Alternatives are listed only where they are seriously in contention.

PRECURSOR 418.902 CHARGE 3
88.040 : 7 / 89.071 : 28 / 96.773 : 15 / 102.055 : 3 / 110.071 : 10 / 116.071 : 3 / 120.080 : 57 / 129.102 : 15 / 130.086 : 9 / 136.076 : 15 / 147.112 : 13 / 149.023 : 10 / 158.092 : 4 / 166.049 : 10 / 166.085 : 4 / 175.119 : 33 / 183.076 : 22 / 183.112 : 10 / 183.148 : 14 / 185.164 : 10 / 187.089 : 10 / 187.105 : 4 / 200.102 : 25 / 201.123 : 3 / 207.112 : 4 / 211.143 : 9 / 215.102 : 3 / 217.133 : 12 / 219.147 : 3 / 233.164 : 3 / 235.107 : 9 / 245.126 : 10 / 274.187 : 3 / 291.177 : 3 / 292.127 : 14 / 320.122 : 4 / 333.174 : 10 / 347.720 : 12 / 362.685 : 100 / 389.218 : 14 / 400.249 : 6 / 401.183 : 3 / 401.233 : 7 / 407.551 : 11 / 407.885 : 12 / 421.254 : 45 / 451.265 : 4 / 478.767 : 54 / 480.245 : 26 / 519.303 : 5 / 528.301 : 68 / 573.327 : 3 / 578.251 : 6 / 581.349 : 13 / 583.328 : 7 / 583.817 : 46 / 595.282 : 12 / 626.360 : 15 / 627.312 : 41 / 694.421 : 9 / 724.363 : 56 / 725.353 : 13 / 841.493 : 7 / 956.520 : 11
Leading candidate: AQVDFIH[Carbamidomethyl]LVR [favoured, 75%]
Precursor neutral mass: 1253.684 Da
Ions assigned:
immonium D: 88.040
immonium H: 110.071
immonium F: 120.080
y1-NH3: 158.092
y1: 175.119
b2-NH3: 183.076
internal-VD-CO: 187.105
b2: 200.102
internal-VD: 215.102
y2: 274.187
y4 2+: 291.177
y5 2+: 347.720
y6 2+: 421.254
y7 2+: 478.767
y8 2+: 528.301
y4: 581.349
y9-H2O 2+: 583.328
y9-NH3 2+: 583.817
y6: 841.493
y7: 956.520

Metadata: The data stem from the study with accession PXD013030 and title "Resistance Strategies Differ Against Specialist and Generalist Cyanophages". Sample conditions: organism: Synechococcus; treatment: cyanophage infection. The digestion used trypsin. Spectra were recorded on Q Exactive using HCD fragmentation.